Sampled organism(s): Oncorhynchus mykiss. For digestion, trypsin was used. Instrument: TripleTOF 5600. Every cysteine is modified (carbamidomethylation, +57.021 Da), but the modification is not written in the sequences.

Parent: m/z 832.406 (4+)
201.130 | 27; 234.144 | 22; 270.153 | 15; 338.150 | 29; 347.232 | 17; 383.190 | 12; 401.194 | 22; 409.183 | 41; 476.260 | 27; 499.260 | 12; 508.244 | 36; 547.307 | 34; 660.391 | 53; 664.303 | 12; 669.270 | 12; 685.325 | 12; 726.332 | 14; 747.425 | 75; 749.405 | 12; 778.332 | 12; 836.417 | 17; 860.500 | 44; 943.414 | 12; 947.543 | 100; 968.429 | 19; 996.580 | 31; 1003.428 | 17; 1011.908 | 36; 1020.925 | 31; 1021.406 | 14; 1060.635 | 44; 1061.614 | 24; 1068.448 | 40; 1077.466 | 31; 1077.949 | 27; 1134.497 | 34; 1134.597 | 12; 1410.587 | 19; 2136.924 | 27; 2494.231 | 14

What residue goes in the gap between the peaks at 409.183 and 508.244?
Observed 99.061, residue mass 99.068, matched to valine (V).

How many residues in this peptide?
30 residues long.

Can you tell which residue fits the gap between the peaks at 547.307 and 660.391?
gap=113.084; residue=leucine or isoleucine (L/I); residue mass=113.084

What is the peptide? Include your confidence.
AEHAVCQFNESHPETDTSLILSLSLAELSK 99%

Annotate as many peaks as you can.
{"234.144": "y2", "347.232": "y3", "547.307": "y5", "660.391": "y6", "747.425": "y7", "860.500": "y8", "947.543": "y9", "1060.635": "y10", "338.150": "b3", "409.183": "b4", "508.244": "b5", "943.414": "b8", "1410.587": "b12", "1020.925": "b18^2", "1077.466": "b19^2", "778.332": "b7-18", "1011.908": "b18-18^2", "2136.924": "b19-17", "1068.448": "b19-18^2"}

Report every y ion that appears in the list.
y2, y3, y5, y6, y7, y8, y9 and y10.